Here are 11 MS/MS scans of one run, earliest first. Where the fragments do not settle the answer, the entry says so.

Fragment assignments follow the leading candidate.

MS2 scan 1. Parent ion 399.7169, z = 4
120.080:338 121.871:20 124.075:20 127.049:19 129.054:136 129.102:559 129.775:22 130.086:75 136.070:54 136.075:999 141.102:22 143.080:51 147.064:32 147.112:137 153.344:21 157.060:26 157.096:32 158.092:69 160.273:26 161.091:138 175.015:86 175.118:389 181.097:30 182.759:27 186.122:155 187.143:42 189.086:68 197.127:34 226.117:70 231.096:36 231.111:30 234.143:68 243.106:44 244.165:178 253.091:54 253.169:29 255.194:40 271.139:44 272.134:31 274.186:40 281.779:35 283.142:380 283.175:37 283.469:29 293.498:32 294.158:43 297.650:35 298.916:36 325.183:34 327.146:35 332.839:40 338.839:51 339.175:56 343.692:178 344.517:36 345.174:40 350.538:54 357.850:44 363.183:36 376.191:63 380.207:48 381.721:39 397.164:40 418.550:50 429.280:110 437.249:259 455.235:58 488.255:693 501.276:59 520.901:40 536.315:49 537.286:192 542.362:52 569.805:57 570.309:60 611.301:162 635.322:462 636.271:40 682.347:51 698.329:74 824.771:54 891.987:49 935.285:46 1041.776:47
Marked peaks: 175.118: y1 +R; 274.186: y2 +V; 437.249: y3 +Y; 536.315: y4 +V; 501.276: y8²⁺; 569.805: y9²⁺ +H; 380.207: y9³⁺; 418.550: y10³⁺ +D; 297.650: b5²⁺; 158.092: y1-NH3; 226.117: b2-NH3; 325.183: b3-NH3; 136.075: immonium Y; 570.309: y9²⁺+i
Plausible peptides:
  KNVDHDRPPVYVR as its M+1 isotope, probability 0.99
Explained intensity: 26%
Precursor neutral mass: 1594.838 Da (M+1 peak)

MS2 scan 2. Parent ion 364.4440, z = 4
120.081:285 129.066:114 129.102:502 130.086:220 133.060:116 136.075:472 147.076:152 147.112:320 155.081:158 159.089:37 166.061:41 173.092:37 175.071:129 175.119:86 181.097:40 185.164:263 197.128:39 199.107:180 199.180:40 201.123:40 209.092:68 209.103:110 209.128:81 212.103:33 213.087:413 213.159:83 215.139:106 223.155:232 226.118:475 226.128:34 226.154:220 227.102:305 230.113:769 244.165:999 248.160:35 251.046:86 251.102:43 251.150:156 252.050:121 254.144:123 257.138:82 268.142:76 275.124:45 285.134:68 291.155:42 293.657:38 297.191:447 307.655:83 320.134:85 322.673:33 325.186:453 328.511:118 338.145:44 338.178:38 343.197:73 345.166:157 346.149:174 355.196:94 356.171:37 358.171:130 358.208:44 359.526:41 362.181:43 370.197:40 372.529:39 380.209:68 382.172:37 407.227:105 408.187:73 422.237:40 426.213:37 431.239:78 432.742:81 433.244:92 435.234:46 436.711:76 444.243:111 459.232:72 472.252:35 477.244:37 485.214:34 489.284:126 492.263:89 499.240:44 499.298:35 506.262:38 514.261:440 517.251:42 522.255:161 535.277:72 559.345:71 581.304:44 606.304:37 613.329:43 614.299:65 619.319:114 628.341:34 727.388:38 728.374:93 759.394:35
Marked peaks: 147.112: y1 +K; 244.165: y2 +P; 444.243: y4 +AE; 581.304: y5 +H; 291.155: y5²⁺; 728.374: y6 +F; 372.529: y9³⁺ +HHI; 227.102: b2 +PE; 477.244: b4 +IH; 614.299: b5 +H; 307.655: b5²⁺; 727.388: b6 +I; 506.262: b8²⁺ +FH; 606.304: b10²⁺ +AE; 129.102: y1-H2O; 130.086: y1-NH3; 226.154: y2-H2O; 355.196: y3-H2O; 209.092: b2-H2O; 459.232: b4-H2O; 199.107: a2; 320.134: int HAE-H2O; 338.145: int HAE; 356.171: int FHA; 485.214: int FHAE; 517.251: int EIHH; 535.277: int HHIF; 120.081: immonium F
Plausible peptides:
  PEIHHIFHAEPK, probability 0.99
Explained intensity: 33%
Precursor neutral mass: 1453.747 Da

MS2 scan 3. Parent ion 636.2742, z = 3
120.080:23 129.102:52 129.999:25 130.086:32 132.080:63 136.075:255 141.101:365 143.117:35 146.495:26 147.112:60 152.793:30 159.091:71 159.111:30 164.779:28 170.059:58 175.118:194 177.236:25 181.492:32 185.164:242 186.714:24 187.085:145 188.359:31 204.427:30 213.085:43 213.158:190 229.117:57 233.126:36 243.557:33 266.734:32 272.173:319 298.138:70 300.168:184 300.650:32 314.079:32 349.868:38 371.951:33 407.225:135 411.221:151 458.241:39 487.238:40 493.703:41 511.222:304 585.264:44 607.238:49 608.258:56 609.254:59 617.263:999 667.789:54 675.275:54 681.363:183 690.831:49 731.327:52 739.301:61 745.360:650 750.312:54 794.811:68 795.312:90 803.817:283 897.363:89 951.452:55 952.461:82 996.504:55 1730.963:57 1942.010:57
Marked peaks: 175.118: y1 +R; 511.222: y8²⁺; 617.263: y10²⁺ +PD; 739.301: y12²⁺ +ED; 803.817: y13²⁺ +E; 300.168: b2 +LW; 458.241: y4-NH3; 608.258: y10-H2O²⁺; 794.811: y13-H2O²⁺; 795.312: y13-NH3²⁺; 272.173: a2; 159.091: immonium W
Plausible peptides:
  LWEEDPDQEEC[Carbamidomethyl]SGRR as its M+1 isotope, probability 0.90
Explained intensity: 39%
Precursor neutral mass: 1905.801 Da (M+1 peak)

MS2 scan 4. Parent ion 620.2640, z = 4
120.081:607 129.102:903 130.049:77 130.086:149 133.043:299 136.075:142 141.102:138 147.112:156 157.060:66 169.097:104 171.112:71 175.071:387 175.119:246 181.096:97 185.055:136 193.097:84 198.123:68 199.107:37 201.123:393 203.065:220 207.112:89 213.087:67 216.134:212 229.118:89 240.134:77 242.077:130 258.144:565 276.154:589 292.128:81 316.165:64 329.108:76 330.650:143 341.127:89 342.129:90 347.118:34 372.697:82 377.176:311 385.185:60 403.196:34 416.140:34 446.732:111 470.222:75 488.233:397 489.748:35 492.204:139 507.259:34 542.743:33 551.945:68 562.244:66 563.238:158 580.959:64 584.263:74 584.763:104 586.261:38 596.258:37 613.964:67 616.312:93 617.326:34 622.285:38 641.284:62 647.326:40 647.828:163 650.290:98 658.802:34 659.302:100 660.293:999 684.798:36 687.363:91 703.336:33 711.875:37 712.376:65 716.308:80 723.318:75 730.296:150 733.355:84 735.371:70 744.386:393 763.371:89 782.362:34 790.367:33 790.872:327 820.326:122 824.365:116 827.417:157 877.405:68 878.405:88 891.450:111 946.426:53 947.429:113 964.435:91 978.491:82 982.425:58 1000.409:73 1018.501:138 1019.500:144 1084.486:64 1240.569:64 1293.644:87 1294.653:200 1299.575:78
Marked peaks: 175.119: y1 +R; 377.176: y3 +SD; 492.204: y4 +D; 563.238: y5 +A; 660.293: y6 +P; 330.650: y6²⁺; 820.326: y7 +C[Carbamidomethyl]; 229.118: b2 +DI; 586.261: b5 +GYH; 723.318: b6 +H; 824.365: b7 +T; 1084.486: b9 +PY; 542.743: b9²⁺; 1299.575: b11 +TN; 650.290: b11²⁺; 1000.409: y9-H2O; 584.263: b10-H2O²⁺; 641.284: b11-H2O²⁺; 201.123: a2; 258.144: a3; 133.043: immonium C(cam); 136.075: immonium Y; 584.763: b10-H2O²⁺+i
Plausible peptides:
  DIGYHHTPYTNC[Carbamidomethyl]PTC[Carbamidomethyl]PADSDR as its M+1 isotope, probability 0.99
Explained intensity: 32%
Precursor neutral mass: 2477.027 Da (M+1 peak)

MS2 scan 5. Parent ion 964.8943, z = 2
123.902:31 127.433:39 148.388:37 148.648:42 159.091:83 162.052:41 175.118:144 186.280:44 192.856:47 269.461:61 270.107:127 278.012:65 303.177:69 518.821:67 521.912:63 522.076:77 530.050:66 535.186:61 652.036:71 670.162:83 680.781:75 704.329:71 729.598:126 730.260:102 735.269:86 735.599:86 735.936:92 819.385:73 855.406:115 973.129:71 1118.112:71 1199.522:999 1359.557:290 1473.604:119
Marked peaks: 175.118: y1 +R; 303.177: y2 +Q; 855.406: y7; 1199.522: y10 +PSC[Carbamidomethyl]; 1359.557: y11 +C[Carbamidomethyl]; 1473.604: y12 +N; 270.107: b3 +PGD; 730.260: b6 +WNC[Carbamidomethyl]; 159.091: immonium W
Plausible peptides:
  PGDWNC[Carbamidomethyl]PSC[Carbamidomethyl]GFSNFQR, probability 0.90
Explained intensity: 55%
Precursor neutral mass: 1927.774 Da

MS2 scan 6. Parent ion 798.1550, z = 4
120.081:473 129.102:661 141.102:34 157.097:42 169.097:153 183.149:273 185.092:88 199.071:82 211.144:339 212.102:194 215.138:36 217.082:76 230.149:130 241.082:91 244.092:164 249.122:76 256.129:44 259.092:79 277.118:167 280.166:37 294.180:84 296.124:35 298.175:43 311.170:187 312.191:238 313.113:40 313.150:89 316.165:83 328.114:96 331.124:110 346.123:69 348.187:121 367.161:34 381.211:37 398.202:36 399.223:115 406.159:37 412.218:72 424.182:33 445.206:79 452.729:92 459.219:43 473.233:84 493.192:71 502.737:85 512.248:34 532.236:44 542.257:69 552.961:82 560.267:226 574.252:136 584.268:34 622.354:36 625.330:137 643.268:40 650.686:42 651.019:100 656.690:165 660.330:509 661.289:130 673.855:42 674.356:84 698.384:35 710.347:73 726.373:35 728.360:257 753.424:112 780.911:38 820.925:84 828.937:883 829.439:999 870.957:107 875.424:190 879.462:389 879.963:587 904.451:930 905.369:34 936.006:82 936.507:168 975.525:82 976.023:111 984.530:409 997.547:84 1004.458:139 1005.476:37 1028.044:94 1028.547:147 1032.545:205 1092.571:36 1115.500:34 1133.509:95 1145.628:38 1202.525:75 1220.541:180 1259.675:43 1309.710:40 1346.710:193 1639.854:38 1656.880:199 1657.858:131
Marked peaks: 348.187: y3 +SNK; 660.330: y6 +PSQ; 904.451: y8 +PF; 452.729: y8²⁺; 1032.545: y9 +K; 1145.628: y10 +L; 1259.675: y11 +N; 1346.710: y12 +S; 673.855: y12²⁺; 1656.880: y15 +PNV; 828.937: y15²⁺; 552.961: y15³⁺; 879.462: y16²⁺ +T; 936.006: y17²⁺ +L; 984.530: y18²⁺ +P; 656.690: y18³⁺; 1028.044: y19²⁺ +S; 1092.571: y20²⁺ +E; 230.149: b2 +TK; 473.233: b4 +NE; 560.267: b5 +S; 728.360: b7 +PA; 875.424: b8 +F; 1004.458: b9 +E; 502.737: b9²⁺; 1133.509: b10 +E; 1220.541: b11 +S; 129.102: y1-H2O; 459.219: y4-NH3; 1639.854: y15-NH3; 975.525: y18-H2O²⁺; 976.023: y18-NH3²⁺; 542.257: b5-H2O; 710.347: b7-H2O; 1115.500: b10-H2O; 1202.525: b11-H2O; 141.102: int PA-CO; 157.097: int SP-CO; 169.097: int PA; 183.149: int PL-CO; 185.092: int SP; 199.071: int ES-H2O; 211.144: int PL; 212.102: int PN; 215.138: int LT; 217.082: int ES; 241.082: int EE-H2O; 244.092: int NE; 249.122: int FE-CO; 256.129: int SPA; 259.092: int EE; 277.118: int FE; 280.166: int SPL-H2O; 294.180: int PLT-H2O; 298.175: int SPL; 311.170: int PNV; 312.191: int PLT; 313.113: int NES-H2O; 313.150: int TPN; 316.165: int PAF; 328.114: int EES-H2O; 331.124: int NES; 346.123: int EES; 398.202: int PNVS; 399.223: int SPLT; 406.159: int FEE; 412.218: int TPNV; 445.206: int PAFE; 493.192: int FEES; 512.248: int PNVSN; 574.252: int PAFEE; 622.354: int PLTPNV; 625.330: int PNVSNL; 120.081: immonium F; 674.356: y12²⁺+i; 829.439: y15²⁺+i; 879.963: y16²⁺+i; 936.507: y17²⁺+i; 1028.547: y19²⁺+i
Plausible peptides:
  TKNESPAFEESPLTPNVSNLKPFPSQSNK as its M+2 isotope, probability 0.99
Explained intensity: 91%
Precursor neutral mass: 3188.591 Da (M+2 peak)

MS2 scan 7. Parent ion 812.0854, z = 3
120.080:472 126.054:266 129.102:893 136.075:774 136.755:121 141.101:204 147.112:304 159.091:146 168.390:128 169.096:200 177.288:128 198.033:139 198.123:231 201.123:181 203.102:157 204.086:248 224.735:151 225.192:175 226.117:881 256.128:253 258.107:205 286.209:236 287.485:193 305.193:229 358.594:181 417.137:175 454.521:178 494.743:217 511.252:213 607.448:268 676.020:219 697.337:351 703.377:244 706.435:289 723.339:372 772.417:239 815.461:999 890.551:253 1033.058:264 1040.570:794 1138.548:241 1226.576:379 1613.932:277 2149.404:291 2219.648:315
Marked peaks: 147.112: y1 +K; 723.339: y6; 1138.548: y10; 697.337: y13²⁺ +PAS; 815.461: b7; 1040.570: b9 +PQ; 129.102: y1-H2O; 256.128: int PAS; 120.080: immonium F
Plausible peptides:
  KPSLEFLPQPASSTNLNFNSNK as its M+1 isotope, probability 0.60
  something else, probability 0.40
Precursor neutral mass: 2433.234 Da (M+1 peak)

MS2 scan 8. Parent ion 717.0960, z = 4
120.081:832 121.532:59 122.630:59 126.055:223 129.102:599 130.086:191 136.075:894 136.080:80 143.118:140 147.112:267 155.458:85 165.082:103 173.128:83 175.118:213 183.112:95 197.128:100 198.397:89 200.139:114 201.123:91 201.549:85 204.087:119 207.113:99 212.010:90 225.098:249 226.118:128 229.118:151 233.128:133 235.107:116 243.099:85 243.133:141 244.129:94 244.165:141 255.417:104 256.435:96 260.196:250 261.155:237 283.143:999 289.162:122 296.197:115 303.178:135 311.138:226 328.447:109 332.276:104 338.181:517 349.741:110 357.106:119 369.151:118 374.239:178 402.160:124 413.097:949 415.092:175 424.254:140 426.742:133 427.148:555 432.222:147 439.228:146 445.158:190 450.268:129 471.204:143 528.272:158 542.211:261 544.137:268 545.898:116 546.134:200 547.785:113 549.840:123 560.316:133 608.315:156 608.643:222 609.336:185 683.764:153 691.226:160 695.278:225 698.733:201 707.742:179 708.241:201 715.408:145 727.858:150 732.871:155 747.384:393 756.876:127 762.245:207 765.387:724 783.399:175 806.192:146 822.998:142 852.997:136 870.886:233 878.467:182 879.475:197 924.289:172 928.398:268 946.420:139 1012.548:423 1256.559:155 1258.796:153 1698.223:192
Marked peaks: 147.112: y1 +K; 261.155: y2 +N; 374.239: y3 +L; 715.408: y6 +NQV; 870.886: y15²⁺; 928.398: y16²⁺ +D; 225.098: b2 +SH; 338.181: b3 +I; 439.228: b4 +T; 609.336: b6 +LG; 783.399: b8 +SS; 129.102: y1-H2O; 130.086: y1-NH3; 244.129: y2-NH3; 765.387: b8-H2O; 878.467: b9-H2O; 879.475: b9-H2O+i
Plausible peptides:
  SHITLGSSILDGLDDEDDEHNQVLNK as its M+1 isotope, probability 0.90
Explained intensity: 23%
Precursor neutral mass: 2864.355 Da (M+1 peak)

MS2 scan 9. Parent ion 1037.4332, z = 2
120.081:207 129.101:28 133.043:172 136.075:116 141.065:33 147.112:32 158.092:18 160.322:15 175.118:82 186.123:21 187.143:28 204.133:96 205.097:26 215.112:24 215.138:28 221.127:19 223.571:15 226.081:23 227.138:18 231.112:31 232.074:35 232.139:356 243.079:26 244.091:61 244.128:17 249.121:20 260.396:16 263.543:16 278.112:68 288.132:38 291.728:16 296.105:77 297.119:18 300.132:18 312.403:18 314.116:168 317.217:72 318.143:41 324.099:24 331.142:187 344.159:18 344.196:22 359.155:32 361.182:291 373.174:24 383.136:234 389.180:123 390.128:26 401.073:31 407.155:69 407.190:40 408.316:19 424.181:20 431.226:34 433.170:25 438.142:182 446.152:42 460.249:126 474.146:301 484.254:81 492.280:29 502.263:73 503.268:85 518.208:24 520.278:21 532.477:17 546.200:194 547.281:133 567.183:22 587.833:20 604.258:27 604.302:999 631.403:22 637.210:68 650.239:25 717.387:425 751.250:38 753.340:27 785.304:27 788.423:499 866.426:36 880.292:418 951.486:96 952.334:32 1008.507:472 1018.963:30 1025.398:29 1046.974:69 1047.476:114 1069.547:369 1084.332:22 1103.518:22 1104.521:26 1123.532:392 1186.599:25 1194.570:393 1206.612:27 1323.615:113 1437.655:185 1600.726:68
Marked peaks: 175.118: y1 +R; 232.139: y2 +G; 361.182: y3 +E; 460.249: y4 +V; 547.281: y5 +S; 604.302: y6 +G; 717.387: y7 +I; 788.423: y8 +A; 951.486: y9 +Y; 1008.507: y10 +G; 1123.532: y11 +D; 1194.570: y12 +A; 1323.615: y13 +E; 1437.655: y14 +N; 1600.726: y15 +Y; 243.079: b2 +C[Pyro-carbamidomethyl]V; 314.116: b3 +A; 474.146: b4 +C[Carbamidomethyl]; 637.210: b5 +Y; 751.250: b6 +N; 880.292: b7 +E; 158.092: y1-NH3; 215.112: y2-NH3; 344.159: y3-NH3; 296.105: b3-H2O; 446.152: a4; 226.081: int NE-H2O; 232.074: int AC[Carbamidomethyl]; 244.091: int NE; 244.128: int GSV; 278.112: int YN; 324.099: int C[Carbamidomethyl]Y; 331.142: int VAC[Carbamidomethyl]; 407.155: int YNE; 438.142: int C[Carbamidomethyl]YN; 567.183: int C[Carbamidomethyl]YNE; 133.043: immonium C(cam); 136.075: immonium Y
Plausible peptides:
  C[Pyro-carbamidomethyl]VAC[Carbamidomethyl]YNEADGYAIGSVEGR, probability 0.75
  something else, probability 0.25
Precursor neutral mass: 2072.852 Da

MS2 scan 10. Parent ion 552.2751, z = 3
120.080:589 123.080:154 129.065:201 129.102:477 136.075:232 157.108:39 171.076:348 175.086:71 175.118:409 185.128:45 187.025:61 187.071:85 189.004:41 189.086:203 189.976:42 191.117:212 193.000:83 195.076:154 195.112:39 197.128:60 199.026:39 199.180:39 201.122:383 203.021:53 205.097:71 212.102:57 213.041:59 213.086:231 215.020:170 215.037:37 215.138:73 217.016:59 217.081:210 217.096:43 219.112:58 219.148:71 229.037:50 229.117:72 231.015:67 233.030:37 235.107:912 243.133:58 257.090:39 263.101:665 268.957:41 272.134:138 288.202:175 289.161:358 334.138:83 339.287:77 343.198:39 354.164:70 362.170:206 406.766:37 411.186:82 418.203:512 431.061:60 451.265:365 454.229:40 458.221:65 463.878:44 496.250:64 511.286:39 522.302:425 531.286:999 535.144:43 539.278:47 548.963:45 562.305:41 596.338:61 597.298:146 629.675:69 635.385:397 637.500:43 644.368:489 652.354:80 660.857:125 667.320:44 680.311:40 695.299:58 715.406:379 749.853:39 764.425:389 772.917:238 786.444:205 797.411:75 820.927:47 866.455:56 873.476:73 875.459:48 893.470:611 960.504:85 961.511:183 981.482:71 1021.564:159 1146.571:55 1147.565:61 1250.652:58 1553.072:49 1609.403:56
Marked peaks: 175.118: y1 +R; 289.161: y2 +N; 418.203: y3 +E; 531.286: y4 +L; 644.368: y5 +L; 715.406: y6 +A; 786.444: y7 +A; 873.476: y8 +S; 960.504: y9 +S; 1146.571: y11 +GE; 263.101: b2 +DF; 362.170: b3 +V; 695.299: b6 +FGE; 157.108: y1-H2O; 272.134: y2-NH3; 235.107: a2; 334.138: int FGE; 343.198: int SAAL; 120.080: immonium F; 1147.565: y11+i
Plausible peptides:
  DFVFGESSAALLENR, probability 0.99
Explained intensity: 41%
Precursor neutral mass: 1653.803 Da

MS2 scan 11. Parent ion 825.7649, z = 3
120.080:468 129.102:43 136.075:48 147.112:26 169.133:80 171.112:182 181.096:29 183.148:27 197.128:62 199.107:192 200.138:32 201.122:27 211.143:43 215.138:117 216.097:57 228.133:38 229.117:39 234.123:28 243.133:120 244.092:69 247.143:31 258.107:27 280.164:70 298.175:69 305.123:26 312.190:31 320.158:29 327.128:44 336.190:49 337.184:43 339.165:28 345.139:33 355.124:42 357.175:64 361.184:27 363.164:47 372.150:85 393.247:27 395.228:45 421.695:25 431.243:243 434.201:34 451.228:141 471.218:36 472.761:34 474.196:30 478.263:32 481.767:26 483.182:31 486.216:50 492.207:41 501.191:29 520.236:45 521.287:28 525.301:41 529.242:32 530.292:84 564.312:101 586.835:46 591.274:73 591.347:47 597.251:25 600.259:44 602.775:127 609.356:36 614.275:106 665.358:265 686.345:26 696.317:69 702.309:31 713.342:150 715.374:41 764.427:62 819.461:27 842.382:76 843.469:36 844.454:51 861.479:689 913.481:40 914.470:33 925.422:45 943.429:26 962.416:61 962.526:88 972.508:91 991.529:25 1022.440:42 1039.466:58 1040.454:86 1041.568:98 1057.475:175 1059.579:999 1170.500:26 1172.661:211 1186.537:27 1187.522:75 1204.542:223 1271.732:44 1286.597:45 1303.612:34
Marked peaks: 147.112: y1 +K; 337.184: y2 +W[Trp->Kynurenin]; 451.228: y3 +N; 564.312: y4 +L; 665.358: y5 +T; 764.427: y6 +V; 861.479: y7 +P; 431.243: y7²⁺; 962.526: y8 +T; 481.767: y8²⁺; 1059.579: y9 +P; 530.292: y9²⁺; 1172.661: y10 +L; 586.835: y10²⁺; 1271.732: y11 +V; 243.133: b2 +IE; 357.175: b3 +N; 486.216: b4 +E; 614.275: b5 +Q; 713.342: b6 +V; 842.382: b7 +E; 943.429: b8 +T; 1057.475: b9 +N; 1204.542: b10 +F; 1303.612: b11 +V; 129.102: y1-H2O; 320.158: y2-NH3; 434.201: y3-NH3; 843.469: y7-H2O; 844.454: y7-NH3; 472.761: y8-H2O²⁺; 1041.568: y9-H2O; 521.287: y9-H2O²⁺; 339.165: b3-H2O; 597.251: b5-NH3; 696.317: b6-NH3; 925.422: b8-H2O; 1039.466: b9-H2O; 1040.454: b9-NH3; 1186.537: b10-H2O; 1187.522: b10-NH3; 215.138: a2; 169.133: int PV-CO; 171.112: int PT-CO; 181.096: int PT-H2O; 183.148: int LP-CO; 197.128: int PV; 199.107: int PT; 200.138: int QV-CO; 201.122: int VT; 211.143: int LP; 216.097: int TN; 228.133: int QV; 229.117: int VE; 244.092: int EN; 247.143: int FV; 258.107: int EQ; 280.164: int TPV-H2O; 298.175: int TPV; 305.123: int NW[Trp->Kynurenin]; 312.190: int LPT; 327.128: int ETN-H2O; 345.139: int ETN; 361.184: int NFV; 363.164: int TNF; 372.150: int NEQ; 395.228: int PTPV; 471.218: int NEQV; 492.207: int ETNF; 501.191: int ENEQ; 525.301: int PVTLN; 609.356: int PTPVTL; 715.374: int PVTLNW[Trp->Kynurenin]; 120.080: immonium F
Plausible peptides:
  IENEQVETNFVLPTPVTLNW[Trp->Kynurenin]K, probability 0.90
Explained intensity: 86%
Precursor neutral mass: 2474.273 Da

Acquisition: Sample organism: Saccharomyces cerevisiae. The study compares the two isoforms of the yeast oligosaccharyltransferase complex, containing either Ost3p or Ost6p, purified from engineered strains that express only one isoform. Mass spectrometry of the purified complexes measured glycosylation site occupancy (after EndoH treatment) and site-specific glycan profiles on the complex glycoproteins Stt3p, Wbp1p and Ost1p. Kinetic assays with synthetic peptides and lipid-linked oligosaccharides were done separately by UPLC. Sample conditions: strain: BY4742 derivative; material: purified oligosaccharyltransferase complex; genotype: OST3 complex only (ost6 deletion, OST3 overexpression, OST4-1D4 tag); extract: tryptic peptides, EndoH deglycosylated. Proteolysis: trypsin. Which instrument and fragmentation? Q Exactive and HCD.